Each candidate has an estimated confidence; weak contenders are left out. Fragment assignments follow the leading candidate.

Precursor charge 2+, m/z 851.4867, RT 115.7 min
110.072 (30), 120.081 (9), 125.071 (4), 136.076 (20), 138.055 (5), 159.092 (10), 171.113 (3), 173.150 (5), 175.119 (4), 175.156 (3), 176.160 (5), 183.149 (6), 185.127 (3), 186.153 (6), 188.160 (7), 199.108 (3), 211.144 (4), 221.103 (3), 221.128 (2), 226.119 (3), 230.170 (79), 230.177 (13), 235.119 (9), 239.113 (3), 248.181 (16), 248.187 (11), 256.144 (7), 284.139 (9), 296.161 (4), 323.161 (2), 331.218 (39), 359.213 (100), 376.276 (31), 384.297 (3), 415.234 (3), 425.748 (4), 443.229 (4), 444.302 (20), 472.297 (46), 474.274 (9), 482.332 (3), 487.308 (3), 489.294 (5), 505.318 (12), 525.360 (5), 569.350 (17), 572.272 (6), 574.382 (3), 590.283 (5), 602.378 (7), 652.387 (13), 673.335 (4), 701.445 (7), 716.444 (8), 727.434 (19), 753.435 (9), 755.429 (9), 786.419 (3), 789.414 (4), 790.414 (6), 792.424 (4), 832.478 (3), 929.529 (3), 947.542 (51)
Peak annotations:
- 376.28: y1 +K(+229.16)
- 505.32: y2 +E
- 652.39: y3 +F
- 753.44: y4 +T
- 425.75: y5^2 +P
- 947.54: y6 +P
- 474.27: y6^2
- 359.21: b1 +(+229.16)-E
- 472.30: b2 +L
- 569.35: b3 +P
- 755.43: b4 +W
- 487.31: y2-H2O
- 832.48: y5-H2O
- 929.53: y6-H2O
- 331.22: a1
- 444.30: a2
- 727.43: a4
- 171.11: internal-PT-CO
- 183.15: internal-LP-CO
- 199.11: internal-PT
- 211.14: internal-LP
- 256.14: internal-PW-CO
- 284.14: internal-PW
- 296.16: internal-PPT
- 443.23: internal-PPTF
- 572.27: internal-PPTFE
- 120.08: imm F
- 159.09: imm W
- 230.17: intact tag
Assignment: (+229.16)-ELPWPPTFEK(+229.16)
Confidence in the match: near certain
Close rivals: -
Error: +2.6 ppm; Share of listed intensity explained: 70%

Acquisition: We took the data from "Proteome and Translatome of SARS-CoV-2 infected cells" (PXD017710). Source species: Homo sapiens. Sample details: run type: fraction series; material: cells; fraction: 6. Digest: trypsin. Instrument = Q Exactive HF; fragmentation = HCD.